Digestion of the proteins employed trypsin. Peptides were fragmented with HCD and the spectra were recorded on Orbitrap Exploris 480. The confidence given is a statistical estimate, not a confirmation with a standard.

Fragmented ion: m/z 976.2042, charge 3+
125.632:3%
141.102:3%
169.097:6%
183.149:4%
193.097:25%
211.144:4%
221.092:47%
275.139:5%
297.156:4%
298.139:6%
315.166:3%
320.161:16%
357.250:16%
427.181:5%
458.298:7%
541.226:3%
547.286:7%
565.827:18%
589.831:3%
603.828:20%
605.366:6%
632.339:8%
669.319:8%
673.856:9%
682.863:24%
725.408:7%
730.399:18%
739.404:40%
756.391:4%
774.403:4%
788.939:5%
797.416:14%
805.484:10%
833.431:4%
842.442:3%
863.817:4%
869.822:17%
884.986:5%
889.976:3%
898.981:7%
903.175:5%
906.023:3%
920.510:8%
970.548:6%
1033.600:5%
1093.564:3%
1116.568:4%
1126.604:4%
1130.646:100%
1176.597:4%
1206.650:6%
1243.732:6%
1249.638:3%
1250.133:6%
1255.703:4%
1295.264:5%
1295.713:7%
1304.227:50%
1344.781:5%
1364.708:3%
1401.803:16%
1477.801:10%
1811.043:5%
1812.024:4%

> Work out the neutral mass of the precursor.
A neutral mass of 2925.591 Da follows from (m/z − 1.00728) × 3.

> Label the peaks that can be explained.
int(PA-CO) at 141.102, int(PA) at 169.097, int(IP-CO) at 183.149, a2 at 193.097, int(IP) at 211.144, b2 at 221.092, int(PGAA) at 297.156, int(PAE) at 298.139, b3 at 320.161, y3 at 357.250, int(PAEE) at 427.181, y4 at 458.298, int(PAEEN) at 541.226, y10++ at 565.827, y5 at 605.366, int(PAEENK) at 669.319, y7 at 805.484, b17-H2O++ at 833.431, b17++ at 842.442, y25+++ at 869.822, b18-H2O++ at 889.976, b18++ at 898.981, y18++ at 906.023, y8 at 920.510, y9 at 1033.600, b10 at 1116.568, y10 at 1130.646, y11 at 1243.732, y24++ at 1255.703, y25-NH3++ at 1295.713, y25++ at 1304.227, y12 at 1344.781, y13 at 1401.803, y18 at 1811.043

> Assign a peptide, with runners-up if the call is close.
GYVPAEENKKPGAAIGTIPIDSIFTPIK [0.99]